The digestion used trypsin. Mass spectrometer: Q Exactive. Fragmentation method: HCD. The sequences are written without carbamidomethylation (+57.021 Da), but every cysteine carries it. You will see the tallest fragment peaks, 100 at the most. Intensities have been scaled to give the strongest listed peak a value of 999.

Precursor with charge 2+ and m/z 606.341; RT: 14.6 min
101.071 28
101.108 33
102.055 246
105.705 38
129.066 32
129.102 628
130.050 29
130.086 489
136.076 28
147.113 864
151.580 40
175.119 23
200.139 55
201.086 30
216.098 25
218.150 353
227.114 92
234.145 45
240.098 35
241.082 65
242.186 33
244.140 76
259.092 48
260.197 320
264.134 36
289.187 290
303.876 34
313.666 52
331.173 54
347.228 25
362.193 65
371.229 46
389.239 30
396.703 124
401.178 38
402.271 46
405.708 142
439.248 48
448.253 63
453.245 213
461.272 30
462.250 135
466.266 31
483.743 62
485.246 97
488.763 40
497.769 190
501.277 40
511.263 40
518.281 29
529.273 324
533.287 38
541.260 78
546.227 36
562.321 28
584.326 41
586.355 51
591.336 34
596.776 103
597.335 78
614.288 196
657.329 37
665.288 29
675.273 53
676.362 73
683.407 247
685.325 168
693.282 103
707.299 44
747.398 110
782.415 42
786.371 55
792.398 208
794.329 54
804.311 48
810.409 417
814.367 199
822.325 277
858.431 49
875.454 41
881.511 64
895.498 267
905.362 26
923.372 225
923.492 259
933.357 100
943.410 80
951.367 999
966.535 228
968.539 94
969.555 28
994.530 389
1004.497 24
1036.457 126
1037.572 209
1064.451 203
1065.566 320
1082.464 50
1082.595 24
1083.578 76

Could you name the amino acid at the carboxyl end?
It is lysine (K).

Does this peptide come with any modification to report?
No.

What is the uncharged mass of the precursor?
1210.667 Da, where the mass equals 2 times (m/z − 1.00728).

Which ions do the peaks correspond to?
y1 147.113, y1-H2O 129.102, y1-NH3 130.086, b8 810.409, b10 994.530, y2 218.150, b5 529.273, b11 1065.566, y3 289.187, a9 895.498, b9 923.492, y7 683.407, a10 966.535, b9-H2O++ 453.245, a11 1037.572, b8-H2O 792.398, b10++ 497.769, b8++ 405.708, b9++ 462.250, b8-H2O++ 396.703, y10 968.539, b2-NH3 227.114, prec-H2O++ 597.335, b2 244.140, b7++ 362.193, y9 881.511, y2-H2O 200.139, b3 331.173, b6++ 313.666, y6 586.355, y4 402.271, a8 782.415, b10-H2O++ 488.763, b5-H2O 511.263, a5 501.277, b11++ 533.287, imm(K) 101.108, int. PPSIA 466.266

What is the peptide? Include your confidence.
SRSPTPPSIAAK (0.99)
Likely interfering peptide: EDRYEEEIK/2 at m/z 605.78, with y2 260.197, y3 389.239, b3 401.178, y4 518.281, b5 693.282, b6 822.325, b7 951.367, b8 1064.451